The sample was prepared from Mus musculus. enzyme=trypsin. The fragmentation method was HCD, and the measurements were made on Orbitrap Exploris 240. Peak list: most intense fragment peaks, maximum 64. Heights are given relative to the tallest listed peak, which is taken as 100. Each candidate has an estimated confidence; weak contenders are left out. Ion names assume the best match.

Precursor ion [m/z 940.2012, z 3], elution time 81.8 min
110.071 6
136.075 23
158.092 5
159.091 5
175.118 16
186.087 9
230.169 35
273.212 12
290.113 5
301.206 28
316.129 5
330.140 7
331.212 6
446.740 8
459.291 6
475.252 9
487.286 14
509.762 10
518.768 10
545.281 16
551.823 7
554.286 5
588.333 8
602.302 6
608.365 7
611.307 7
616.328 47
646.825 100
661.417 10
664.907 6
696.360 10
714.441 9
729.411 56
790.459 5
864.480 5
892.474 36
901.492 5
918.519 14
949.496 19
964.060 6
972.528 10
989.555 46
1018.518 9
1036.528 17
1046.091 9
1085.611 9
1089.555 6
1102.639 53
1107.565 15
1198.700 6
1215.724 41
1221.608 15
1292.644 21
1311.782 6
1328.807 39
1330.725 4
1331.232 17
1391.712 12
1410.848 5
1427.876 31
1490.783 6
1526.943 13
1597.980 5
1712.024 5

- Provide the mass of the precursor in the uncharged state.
  2817.582 Da, the result of (m/z minus 1.00728) times 3.

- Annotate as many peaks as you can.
  175.118 → y1
661.417 → y3
331.212 → y3^2+
790.459 → y4
918.519 → y5
989.555 → y6
1102.639 → y7
551.823 → y7^2+
1215.724 → y8
608.365 → y8^2+
1328.807 → y9
664.907 → y9^2+
1427.876 → y10
714.441 → y10^2+
1526.943 → y11
1597.980 → y12
1712.024 → y13
964.060 → y16^2+
301.206 → b1
487.286 → b2
616.328 → b3
729.411 → b4
892.474 → b5
949.496 → b6
1036.528 → b7
1107.565 → b8
1221.608 → b9
1292.644 → b10
1391.712 → b11
1490.783 → b12
158.092 → y1-NH3
901.492 → y5-NH3
972.528 → y6-NH3
1085.611 → y7-NH3
1198.700 → y8-NH3
1311.782 → y9-NH3
1410.848 → y10-NH3
1018.518 → b7-H2O
1089.555 → b8-H2O
273.212 → a1
459.291 → a2
588.333 → a3
864.480 → a5
186.087 → int AN
316.129 → int WE
330.140 → int GSAN
136.075 → immonium Y
159.091 → immonium W
230.169 → cleaved tag

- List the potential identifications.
  1. [+229.1629]-AWELYGSANAVVLLIAQEK[+229.1629]ER (99%)